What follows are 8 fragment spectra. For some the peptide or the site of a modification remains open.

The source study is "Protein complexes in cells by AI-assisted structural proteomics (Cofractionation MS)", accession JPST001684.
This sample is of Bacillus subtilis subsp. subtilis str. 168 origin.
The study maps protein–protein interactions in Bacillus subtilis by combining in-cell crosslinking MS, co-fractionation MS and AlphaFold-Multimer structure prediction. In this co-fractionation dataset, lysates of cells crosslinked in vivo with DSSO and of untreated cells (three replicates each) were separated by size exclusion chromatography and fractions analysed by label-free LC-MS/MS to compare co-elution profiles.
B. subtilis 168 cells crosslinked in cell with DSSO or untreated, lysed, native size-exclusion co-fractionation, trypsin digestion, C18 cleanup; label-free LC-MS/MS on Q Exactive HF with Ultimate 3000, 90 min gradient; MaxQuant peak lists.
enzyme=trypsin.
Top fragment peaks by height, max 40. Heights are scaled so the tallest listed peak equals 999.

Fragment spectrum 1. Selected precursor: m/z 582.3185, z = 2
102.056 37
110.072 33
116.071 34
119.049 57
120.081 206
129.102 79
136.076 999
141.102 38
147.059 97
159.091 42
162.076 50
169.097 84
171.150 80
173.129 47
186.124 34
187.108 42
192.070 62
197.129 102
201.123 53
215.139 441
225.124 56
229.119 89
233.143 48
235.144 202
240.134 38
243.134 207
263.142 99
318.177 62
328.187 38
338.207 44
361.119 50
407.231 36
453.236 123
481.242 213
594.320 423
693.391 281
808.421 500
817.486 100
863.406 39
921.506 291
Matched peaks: a1 at 102.056; immonium Y at 136.076; ID-CO internal at 201.123; a2 at 215.139; b2-H2O at 225.124; ID internal at 229.119; b2 at 243.134; y2 at 318.177; IDV internal at 328.187; b3-H2O at 338.207; b4-H2O at 453.236; y3 at 481.242; y4 at 594.320; y5 at 693.391; y6 at 808.421; y7 at 921.506
Top candidate: ELIDVLYE(me)R
Match confidence: 0.80
Runners-up: ELIDVLYER(me) (prob. 0.05)
These differ only in where the modification sits.

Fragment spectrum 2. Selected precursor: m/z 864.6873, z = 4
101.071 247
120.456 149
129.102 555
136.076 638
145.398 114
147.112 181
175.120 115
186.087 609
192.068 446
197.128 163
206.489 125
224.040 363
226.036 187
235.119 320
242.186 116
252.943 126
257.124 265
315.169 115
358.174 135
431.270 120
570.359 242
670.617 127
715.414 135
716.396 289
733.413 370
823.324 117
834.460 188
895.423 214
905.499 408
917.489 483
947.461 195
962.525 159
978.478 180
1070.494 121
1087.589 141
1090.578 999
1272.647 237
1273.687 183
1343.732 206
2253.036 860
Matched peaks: immonium Q at 101.071; y1-H2O at 129.102; immonium Y at 136.076; y1 at 147.112; GQ internal at 186.087; b2 at 242.186; AGQ internal at 257.124; y4 at 431.270; b5 at 570.359; y7 at 715.414; b6-NH3 at 716.396; b6 at 733.413; b7 at 834.460; b8 at 905.499; y9 at 917.489; b9 at 962.525; y11 at 1087.589; b10 at 1090.578; y13 at 1272.647; y14 at 1343.732; y23 at 2253.036
Top candidate: KITNLYTAGQIN(deam)GTSGYEEAAGQGIMAGINAGRK
Match confidence: 0.55
Runners-up: KITNLYTAGQINGTSGYEEAAGQ(deam)GIMAGINAGRK (prob. 0.25); KITNLYTAGQINGTSGYEEAAGQGIMAGINAGRK at M+1 (prob. 0.05); anything else (prob. 0.15)

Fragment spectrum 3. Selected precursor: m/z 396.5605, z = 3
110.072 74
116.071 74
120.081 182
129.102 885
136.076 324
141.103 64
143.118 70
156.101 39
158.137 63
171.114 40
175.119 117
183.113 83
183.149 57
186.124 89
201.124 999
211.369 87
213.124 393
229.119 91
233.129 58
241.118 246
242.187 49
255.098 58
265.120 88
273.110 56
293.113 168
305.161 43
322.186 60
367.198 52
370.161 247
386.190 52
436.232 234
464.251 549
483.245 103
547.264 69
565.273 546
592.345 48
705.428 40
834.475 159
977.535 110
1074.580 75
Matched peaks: y1-H2O at 129.102; immonium Y at 136.076; a2 at 183.149; y2-H2O at 186.124; y3 at 367.198; PE(me)E internal at 370.161; E(me)EL internal at 386.190; y4 at 464.251; b4 at 483.245; y5 at 592.345; y6 at 705.428; y7 at 834.475; y8 at 977.535; y9 at 1074.580
Top candidate: LPE(me)ELKPYGK
Match confidence: 0.85
Runners-up: anything else (prob. 0.15)

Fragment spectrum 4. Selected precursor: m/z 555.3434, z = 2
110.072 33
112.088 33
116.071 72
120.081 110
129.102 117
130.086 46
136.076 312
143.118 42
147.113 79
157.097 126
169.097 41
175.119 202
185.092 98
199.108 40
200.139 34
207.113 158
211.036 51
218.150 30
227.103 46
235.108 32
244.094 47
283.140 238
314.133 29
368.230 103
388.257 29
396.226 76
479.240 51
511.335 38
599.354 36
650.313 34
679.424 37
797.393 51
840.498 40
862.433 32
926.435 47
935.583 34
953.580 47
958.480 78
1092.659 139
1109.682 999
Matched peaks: immonium R-NH3 at 112.088; y1 at 175.119; b4 at 511.335; y5 at 599.354; b6 at 679.424; y7 at 840.498; b8 at 935.583; y8 at 953.580; precursor at 1109.682
Top candidate: RLIQPAIE(me)R
Match confidence: 0.40
Runners-up: anything else (prob. 0.60)

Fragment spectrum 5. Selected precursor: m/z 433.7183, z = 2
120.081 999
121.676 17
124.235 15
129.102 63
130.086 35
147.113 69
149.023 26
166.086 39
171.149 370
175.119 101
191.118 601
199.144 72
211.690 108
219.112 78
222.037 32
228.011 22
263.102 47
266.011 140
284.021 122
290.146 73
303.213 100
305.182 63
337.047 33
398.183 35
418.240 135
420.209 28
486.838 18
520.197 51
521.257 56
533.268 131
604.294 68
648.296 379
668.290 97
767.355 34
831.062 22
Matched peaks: y1-H2O at 129.102; y1-NH3 at 130.086; y1 at 147.113; a2 at 171.149; b2 at 199.144; y3 at 305.182; y4 at 420.209; y5 at 521.257; y6-CH4SO at 604.294; y6 at 668.290; y7 at 767.355
Top candidate: VVM(ox)TN(deam)GTK
Match confidence: 0.95

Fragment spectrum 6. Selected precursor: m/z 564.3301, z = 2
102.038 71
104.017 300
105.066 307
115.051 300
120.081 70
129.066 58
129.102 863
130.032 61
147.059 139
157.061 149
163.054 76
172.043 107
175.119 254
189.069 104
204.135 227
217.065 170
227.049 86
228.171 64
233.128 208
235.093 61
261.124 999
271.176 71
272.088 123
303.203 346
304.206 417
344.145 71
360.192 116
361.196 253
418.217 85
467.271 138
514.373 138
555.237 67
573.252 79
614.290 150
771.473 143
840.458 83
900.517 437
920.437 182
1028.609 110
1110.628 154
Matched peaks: y1 at 175.119; y2-NH3 at 271.176; y4 at 514.373; b5 at 614.290; b7 at 840.458
Top candidate: RVNQ(deam)DLIIR
Match confidence: 0.30
Runners-up: RVN(deam)QDLIIR (prob. 0.25); anything else (prob. 0.45)
These differ only in where the modification sits.

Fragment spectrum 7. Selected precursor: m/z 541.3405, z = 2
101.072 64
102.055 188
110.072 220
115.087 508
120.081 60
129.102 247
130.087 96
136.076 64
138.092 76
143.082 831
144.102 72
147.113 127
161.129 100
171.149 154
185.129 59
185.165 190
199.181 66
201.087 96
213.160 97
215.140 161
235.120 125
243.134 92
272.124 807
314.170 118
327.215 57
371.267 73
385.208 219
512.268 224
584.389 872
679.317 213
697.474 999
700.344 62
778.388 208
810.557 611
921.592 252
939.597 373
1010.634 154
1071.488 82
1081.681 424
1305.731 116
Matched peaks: immonium E at 102.055; a2 at 115.087; y1-H2O at 129.102; y1-NH3 at 130.087; b2 at 143.082; y1 at 147.113; AE internal at 201.087; EL-CO internal at 215.140; EL internal at 243.134; b3 at 272.124; AEL internal at 314.170; b4 at 385.208; y5 at 584.389; y6 at 697.474; y7 at 810.557; y8-H2O at 921.592; y8 at 939.597; y9 at 1010.634; precursor at 1081.681
Top candidate: AAELLGR(me)PLK
Match confidence: 0.55
Runners-up: anything else (prob. 0.45)

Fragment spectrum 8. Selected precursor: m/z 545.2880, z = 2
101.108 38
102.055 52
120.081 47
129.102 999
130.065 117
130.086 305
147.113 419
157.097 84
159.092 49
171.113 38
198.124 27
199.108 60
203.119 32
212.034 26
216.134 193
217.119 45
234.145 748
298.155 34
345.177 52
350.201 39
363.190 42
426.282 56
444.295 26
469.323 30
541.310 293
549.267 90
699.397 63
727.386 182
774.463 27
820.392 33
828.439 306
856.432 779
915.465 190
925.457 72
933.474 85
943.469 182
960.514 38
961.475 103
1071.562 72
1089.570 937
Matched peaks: immonium K at 101.108; immonium E at 102.055; a2 at 129.102; y1-NH3 at 130.086; y1 at 147.113; b2 at 157.097; immonium W at 159.092; y2-H2O at 216.134; y2-NH3 at 217.119; y2 at 234.145; y3-H2O at 345.177; y3 at 363.190; b4 at 426.282; b5 at 541.310; y4 at 549.267; a6 at 699.397; b6 at 727.386; y6 at 820.392; a7 at 828.439; b7 at 856.432; y7-H2O at 915.465; b8-H2O at 925.457; y7 at 933.474; b8 at 943.469; precursor at 1089.570
Top candidate: GVIRDWESK
Match confidence: 0.99